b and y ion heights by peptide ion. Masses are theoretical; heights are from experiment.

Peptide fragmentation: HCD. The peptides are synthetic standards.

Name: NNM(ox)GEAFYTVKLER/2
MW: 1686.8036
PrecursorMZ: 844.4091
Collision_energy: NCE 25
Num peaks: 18
175.119 36 y1
229.093 46 b2
304.162 36 y2
376.129 44 b3
417.246 32 y3
433.150 16 b4
545.341 56 y4
562.193 37 b5
633.230 19 b6
656.848 16 y11²⁺
730.366 72 y12²⁺
745.457 59 y6
787.388 31 y13²⁺
908.520 92 y7
1055.588 97 y8
1126.625 98 y9
1255.668 16 y10
1312.690 100 y11

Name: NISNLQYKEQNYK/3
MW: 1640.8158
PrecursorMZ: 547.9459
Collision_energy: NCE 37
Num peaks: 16
147.113 41 y1
228.134 38 b2
310.176 29 y2
315.166 61 b3
405.211 12 y6²⁺
424.219 23 y3
486.743 15 y7²⁺
550.772 4 y8²⁺
552.278 31 y4
607.314 31 y9²⁺
681.320 68 y5
707.852 55 y11²⁺
809.415 53 y6
972.479 100 y7
1100.537 33 y8
1213.621 7 y9

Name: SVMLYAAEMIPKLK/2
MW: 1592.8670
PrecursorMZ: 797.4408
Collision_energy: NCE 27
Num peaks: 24
147.113 15 y1
187.108 21 b2
260.197 8 y2
318.148 72 b3
388.292 3 y3
431.232 43 b4
485.345 100 y4
582.328 10 y10²⁺
594.296 12 b5
598.429 14 y5
638.870 17 y11²⁺
665.333 10 b6
704.391 43 y12²⁺
729.469 22 y6
736.370 7 b7
858.512 31 y7
865.412 12 b8
929.549 65 y8
996.453 13 b9
1000.586 86 y9
1109.537 8 b10
1163.649 80 y10
1276.733 18 y11
1407.774 9 y12

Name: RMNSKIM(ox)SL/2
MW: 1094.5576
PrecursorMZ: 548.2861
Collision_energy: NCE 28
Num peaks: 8
132.102 19 y1
219.134 32 y2
366.169 23 y3
439.223 100 b7²⁺
482.739 93 b8²⁺
617.319 22 b5
730.403 37 b6
877.438 18 b7

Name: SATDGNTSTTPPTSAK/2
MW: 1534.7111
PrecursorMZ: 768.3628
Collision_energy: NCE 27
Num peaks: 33
147.113 3 y1
159.076 10 b2
218.150 4 y2
260.124 6 b3
305.182 7 y3
375.151 6 b4
406.230 2 y4
432.173 3 b5
495.759 1 y10²⁺
503.282 7 y5
546.215 5 b6
552.780 1 y11²⁺
581.291 1 y12²⁺
600.335 100 y6
638.804 1 y13²⁺
647.263 8 b7
689.328 11 y14²⁺
701.383 17 y7
724.847 1 y15²⁺
734.295 2 b8
802.430 17 y8
835.343 1 b9
889.463 31 y9
936.391 5 b10
990.510 20 y10
1033.443 1 b11
1104.553 7 y11
1161.575 11 y12
1231.544 1 b13
1276.602 7 y13
1318.576 1 b14
1377.649 2 y14
1389.613 1 b15

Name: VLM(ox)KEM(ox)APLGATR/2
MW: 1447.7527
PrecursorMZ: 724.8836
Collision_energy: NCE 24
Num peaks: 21
175.119 11 y1
213.160 8 b2
276.167 15 y2
360.195 26 b3
404.225 8 y4
488.290 15 b4
545.290 22 y10²⁺
587.304 7 b11²⁺
614.362 41 y6
617.333 14 b5
618.807 100 y11²⁺
675.349 32 y12²⁺
685.399 23 y7
764.368 7 b6
832.435 29 y8
835.405 21 b7
961.477 45 y9
1045.542 7 b9
1089.572 27 y10
1173.601 7 b11
1236.608 11 y11

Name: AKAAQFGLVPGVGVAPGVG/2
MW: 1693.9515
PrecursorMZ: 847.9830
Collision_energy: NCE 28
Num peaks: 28
175.108 5 y2
200.139 1 b2
232.129 4 y3
271.176 1 b3
329.182 100 y4
342.214 1 b4
400.219 19 y5
470.272 2 b5
556.309 1 y7
570.332 1 b12²⁺
598.843 7 b13²⁺
617.341 4 b6
648.377 3 b14²⁺
674.362 1 b7
683.896 3 b15²⁺
732.422 1 b16²⁺
760.933 2 b17²⁺
787.446 7 b8
809.452 22 y10
810.467 5 b18²⁺
886.515 43 b9
908.520 2 y11
983.567 1 b10
1040.589 3 b11
1139.657 7 b12
1196.679 5 b13
1295.747 9 b14
1366.784 33 b15

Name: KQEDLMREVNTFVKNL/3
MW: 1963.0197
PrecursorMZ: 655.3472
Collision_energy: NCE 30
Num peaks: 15
132.102 8 y1
246.145 48 y2
257.161 6 b2
374.240 39 y3
473.308 6 y4
501.230 11 b4
515.753 4 b8²⁺
565.287 9 b9²⁺
622.309 11 b10²⁺
672.832 33 b11²⁺
746.367 88 b12²⁺
795.901 100 b13²⁺
854.440 29 y14²⁺
859.948 36 b14²⁺
918.470 35 y15²⁺

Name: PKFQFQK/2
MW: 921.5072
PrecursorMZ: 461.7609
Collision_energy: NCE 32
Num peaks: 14
147.113 25 y1
226.155 34 b2
275.171 12 y2
324.679 2 b5²⁺
373.223 12 b3
388.708 1 b6²⁺
413.235 22 y6²⁺
422.240 36 y3
501.282 8 b4
550.298 13 y4
648.350 7 b5
697.367 100 y5
776.409 6 b6
825.462 44 y6

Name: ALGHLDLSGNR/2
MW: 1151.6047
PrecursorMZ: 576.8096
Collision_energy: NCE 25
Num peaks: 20
175.119 3 y1
185.128 5 b2
242.150 2 b3
289.162 1 y2
346.183 5 y3
379.209 28 b4
433.215 13 y4
456.238 44 y8²⁺
484.749 100 y9²⁺
492.293 23 b5
541.291 22 y10²⁺
546.299 20 y5
607.320 12 b6
661.326 47 y6
720.404 6 b7
774.410 47 y7
807.436 4 b8
911.469 3 y8
968.491 33 y9
978.500 1 b10